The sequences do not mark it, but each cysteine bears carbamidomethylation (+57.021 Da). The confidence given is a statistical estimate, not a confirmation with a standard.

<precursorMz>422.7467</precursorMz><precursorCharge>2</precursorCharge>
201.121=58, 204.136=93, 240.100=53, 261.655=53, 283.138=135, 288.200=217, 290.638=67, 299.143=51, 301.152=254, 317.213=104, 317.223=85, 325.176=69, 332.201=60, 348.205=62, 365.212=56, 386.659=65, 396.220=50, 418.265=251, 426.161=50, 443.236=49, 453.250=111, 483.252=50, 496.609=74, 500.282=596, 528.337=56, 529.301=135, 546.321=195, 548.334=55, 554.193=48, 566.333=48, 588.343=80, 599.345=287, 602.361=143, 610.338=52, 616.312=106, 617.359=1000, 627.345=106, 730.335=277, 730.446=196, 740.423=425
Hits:
  NIAQTIGK, 0.99
Theoretical neutral mass: 843.4814 Da
Matched intensity: 45%
Bond coverage: 6 of 7
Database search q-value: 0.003
Species: Caulobacter vibrioides
Measured neutral mass: 843.479 Da
Specificity: one end was not made by the enzyme
Interpreted peaks: y2 = 204.136; y3 = 317.223; y4 = 418.265; y5 = 546.321; y6 = 617.359; y7 = 730.446; y4-17^2 = 201.121; y5-17 = 529.301; y6-18 = 599.345; int AQT-18 = 283.138; int AQT = 301.152

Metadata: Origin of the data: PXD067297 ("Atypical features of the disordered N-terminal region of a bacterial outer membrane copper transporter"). Biological source: Caulobacter vibrioides NA1000. Conditions of this sample: strain: NA1000; medium: PYE. The peptides come from proteins digested with trypsin. These spectra were measured on timsTOF Pro.